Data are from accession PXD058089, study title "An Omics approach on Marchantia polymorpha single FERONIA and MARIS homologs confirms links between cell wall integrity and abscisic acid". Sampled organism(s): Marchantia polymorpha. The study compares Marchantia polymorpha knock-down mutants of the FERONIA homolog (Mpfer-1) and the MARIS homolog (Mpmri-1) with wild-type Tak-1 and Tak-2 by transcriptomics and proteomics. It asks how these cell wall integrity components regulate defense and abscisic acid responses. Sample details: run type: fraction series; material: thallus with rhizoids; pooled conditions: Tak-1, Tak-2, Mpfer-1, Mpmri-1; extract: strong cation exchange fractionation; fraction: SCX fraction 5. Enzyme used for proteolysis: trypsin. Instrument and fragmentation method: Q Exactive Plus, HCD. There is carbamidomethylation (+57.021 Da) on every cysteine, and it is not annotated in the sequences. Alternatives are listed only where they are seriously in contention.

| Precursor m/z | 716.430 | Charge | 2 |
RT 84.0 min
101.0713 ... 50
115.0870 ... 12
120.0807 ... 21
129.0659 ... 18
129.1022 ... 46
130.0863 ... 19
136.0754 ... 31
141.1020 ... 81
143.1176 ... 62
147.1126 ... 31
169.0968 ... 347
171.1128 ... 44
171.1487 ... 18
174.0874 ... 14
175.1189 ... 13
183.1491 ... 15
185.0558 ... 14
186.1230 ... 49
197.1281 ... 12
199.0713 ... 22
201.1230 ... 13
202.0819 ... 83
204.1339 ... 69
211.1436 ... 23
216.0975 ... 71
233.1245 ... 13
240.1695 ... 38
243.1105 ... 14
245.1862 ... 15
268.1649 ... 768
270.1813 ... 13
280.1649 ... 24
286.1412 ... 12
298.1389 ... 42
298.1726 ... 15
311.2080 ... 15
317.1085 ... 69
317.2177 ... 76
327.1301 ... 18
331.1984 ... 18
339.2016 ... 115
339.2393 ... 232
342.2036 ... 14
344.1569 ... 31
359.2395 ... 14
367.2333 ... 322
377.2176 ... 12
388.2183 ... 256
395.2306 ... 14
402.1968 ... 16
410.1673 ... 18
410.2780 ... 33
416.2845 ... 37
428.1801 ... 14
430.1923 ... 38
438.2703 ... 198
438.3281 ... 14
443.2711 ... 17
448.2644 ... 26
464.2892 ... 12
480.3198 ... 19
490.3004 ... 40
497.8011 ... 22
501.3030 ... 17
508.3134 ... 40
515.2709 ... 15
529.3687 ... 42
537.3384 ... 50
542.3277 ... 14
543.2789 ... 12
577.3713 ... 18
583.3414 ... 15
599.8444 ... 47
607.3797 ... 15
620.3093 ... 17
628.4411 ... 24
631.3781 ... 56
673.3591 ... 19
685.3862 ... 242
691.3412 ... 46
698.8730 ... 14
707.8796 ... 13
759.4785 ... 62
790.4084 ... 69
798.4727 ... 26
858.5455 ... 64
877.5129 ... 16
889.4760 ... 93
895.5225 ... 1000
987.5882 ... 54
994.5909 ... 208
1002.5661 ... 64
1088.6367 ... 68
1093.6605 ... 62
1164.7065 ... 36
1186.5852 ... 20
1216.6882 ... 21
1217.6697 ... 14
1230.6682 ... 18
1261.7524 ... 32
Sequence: AVPAVVPLPSLPGSK
Chance of being right: 98%
Runners-up: nothing close
Chemical formula: C67H114N16O18
Monoisotopic mass: 1430.8497 Da
Share of listed intensity explained: 67%
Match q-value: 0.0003
Protein: Uncharacterized protein (AXG93_4324s1290, A0A176W1P3)
Measured neutral mass: 1430.845 Da
Residues whose order the peaks leave open: A1-V2, P9-S10, P12-S14
Annotated peaks: 129.1022 is y1-H2O; 130.0863 is y1-NH3; 141.1020 is internal-PA-CO; 143.1176 is a2; 147.1126 is y1; 169.0968 is internal-PA; 171.1128 is b2; 183.1491 is internal-PL-CO; 197.1281 is internal-VP; 201.1230 is internal-SL; 211.1436 is internal-PL; 240.1695 is a3; 268.1649 is b3; 270.1813 is internal-AVV; 311.2080 is a4; 339.2016 is b4; 367.2333 is internal-VPAV; 388.2183 is y4; 395.2306 is internal-PLPS; 410.2780 is a5; 438.2703 is b5; 448.2644 is y9++; 464.2892 is internal-PAVVP; 497.8011 is y10++; 501.3030 is y5; 508.3134 is internal-PLPSL; 537.3384 is b6; 577.3713 is internal-PAVVPL; 631.3781 is y13++; 685.3862 is y7; 798.4727 is y8; 877.5129 is y9-H2O; 895.5225 is y9; 994.5909 is y10; 1093.6605 is y11; 1164.7065 is y12; 1261.7524 is y13
Apparently also in the isolation window: NSDILVVACALEK (2+), giving 202.0819 is b2; 317.1085 is b3; 430.1923 is b4; 543.2789 is b5; 620.3093 is y5; 691.3412 is y6; 790.4084 is y7; 889.4760 is y8; 1002.5661 is y9; 1230.6682 is y11